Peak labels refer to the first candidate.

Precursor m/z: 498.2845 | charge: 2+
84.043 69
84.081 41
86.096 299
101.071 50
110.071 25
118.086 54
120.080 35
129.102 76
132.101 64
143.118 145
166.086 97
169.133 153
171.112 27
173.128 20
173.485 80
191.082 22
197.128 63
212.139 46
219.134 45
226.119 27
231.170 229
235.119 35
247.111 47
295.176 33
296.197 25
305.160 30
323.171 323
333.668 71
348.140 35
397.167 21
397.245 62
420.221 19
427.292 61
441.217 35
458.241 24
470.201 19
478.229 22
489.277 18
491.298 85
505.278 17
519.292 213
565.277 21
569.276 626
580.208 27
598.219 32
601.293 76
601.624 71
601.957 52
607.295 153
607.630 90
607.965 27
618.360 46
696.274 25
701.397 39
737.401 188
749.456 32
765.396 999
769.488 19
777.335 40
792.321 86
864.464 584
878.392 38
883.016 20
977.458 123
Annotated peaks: 132.101 y1, 231.170 y2, 427.292 y4, 749.456 y7, 247.111 b2, 441.217 b4, 569.276 b5, 765.396 b7, 864.464 b8, 505.278 b5-CH4SO, 701.397 b7-CH4SO, 737.401 a7, 489.277 p-H2O++, 169.133 PV-CO internal, 197.128 PV internal, 226.119 PQ internal, 296.197 PVV internal, 323.171 PPQ internal, 420.221 PPQP internal, 519.292 PPQPV internal, 618.360 PPQPVV internal, 84.043 immonium Q-NH3, 86.096 immonium L/I, 101.071 immonium Q
Peptide call: VM[+15.9949]PPQPVVL (99%)
PTMs: oxidation on M2; Chemical formula: C46H78N10O12S; Theoretical neutral mass: 994.5521 Da; Intensity explained: 67%; Cleavages seen: 5 of 8; Protein's organism: Homo sapiens; Observed mass: 994.554 Da

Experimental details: The sample comes from Homo sapiens. Conditions of this sample: run type: fraction series; strain: SK-N-MC expressing HLA-A*02:01; material: cells; health: Ewing sarcoma; treatment: untreated; extract: HLA class I peptides (bb7.2 immunoprecipitation); fraction: 2. Take into account that no protease digestion was applied to these peptides. Data were collected on Orbitrap Fusion.